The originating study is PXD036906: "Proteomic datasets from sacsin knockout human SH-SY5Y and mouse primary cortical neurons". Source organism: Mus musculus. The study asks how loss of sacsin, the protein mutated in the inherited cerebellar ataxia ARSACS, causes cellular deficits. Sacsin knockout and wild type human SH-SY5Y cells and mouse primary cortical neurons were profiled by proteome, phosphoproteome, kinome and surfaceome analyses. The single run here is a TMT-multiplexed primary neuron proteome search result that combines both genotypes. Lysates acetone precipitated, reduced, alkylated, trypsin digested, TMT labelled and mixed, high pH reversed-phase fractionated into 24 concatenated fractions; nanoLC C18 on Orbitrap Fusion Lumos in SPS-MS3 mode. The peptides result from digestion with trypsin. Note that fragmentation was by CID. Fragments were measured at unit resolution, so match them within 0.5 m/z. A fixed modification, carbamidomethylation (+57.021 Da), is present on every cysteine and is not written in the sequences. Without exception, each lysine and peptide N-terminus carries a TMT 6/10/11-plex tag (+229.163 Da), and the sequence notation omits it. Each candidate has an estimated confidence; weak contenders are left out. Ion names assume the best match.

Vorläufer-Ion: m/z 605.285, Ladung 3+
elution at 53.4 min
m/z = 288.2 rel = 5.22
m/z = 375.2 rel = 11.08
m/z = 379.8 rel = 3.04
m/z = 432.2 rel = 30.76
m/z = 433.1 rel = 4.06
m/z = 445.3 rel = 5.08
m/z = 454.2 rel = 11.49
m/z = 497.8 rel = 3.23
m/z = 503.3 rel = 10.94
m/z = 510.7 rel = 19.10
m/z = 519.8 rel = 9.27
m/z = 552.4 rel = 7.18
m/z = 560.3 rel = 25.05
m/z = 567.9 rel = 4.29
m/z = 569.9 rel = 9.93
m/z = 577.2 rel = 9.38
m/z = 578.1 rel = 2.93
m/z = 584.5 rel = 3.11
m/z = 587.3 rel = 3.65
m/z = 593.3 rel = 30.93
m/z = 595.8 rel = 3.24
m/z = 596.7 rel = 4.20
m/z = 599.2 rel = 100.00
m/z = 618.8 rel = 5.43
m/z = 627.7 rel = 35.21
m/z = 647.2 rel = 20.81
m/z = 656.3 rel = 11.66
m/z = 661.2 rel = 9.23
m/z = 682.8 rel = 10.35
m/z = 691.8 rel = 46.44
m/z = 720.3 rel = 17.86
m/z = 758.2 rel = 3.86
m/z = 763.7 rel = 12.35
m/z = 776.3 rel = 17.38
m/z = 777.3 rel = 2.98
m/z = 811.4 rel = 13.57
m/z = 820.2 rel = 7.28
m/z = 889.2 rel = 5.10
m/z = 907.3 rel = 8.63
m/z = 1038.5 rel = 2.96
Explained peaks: y2 +IR (288.2), y3 +S (375.2), y4 +G (432.2), y5 +A (503.3), y6 +G (560.3), y7 +T (661.2), y8 +D (776.3), y9++ +M (454.2), y10++ +S (497.8), b8 (1038.5), b8++ (519.8), b9++ +D (577.2), b10++ +T (627.7), b11++ +G (656.3), b12++ +A (691.8), b13++ +G (720.3), b14++ +S (763.7), y8-H2O++ (379.8), b8-H2O++ (510.7), b10-H2O++ (618.8), b11-H2O++ (647.2), b12-H2O++ (682.8), b15-H2O++ (811.4), y9 or b7 (907.3), y4 13C (433.1), y8 13C (777.3)
Sequences that fit:
#1 VSDSSDSMDTGAGSIR: secure
Monoisotopic mass: 1812.8363 Da
Bonds covered: 9 of 15
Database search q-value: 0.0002
Precursor neutral mass: 1812.833 Da
Specificity: one end was not made by the enzyme
Order taken from the database: V1-D6, I15-R16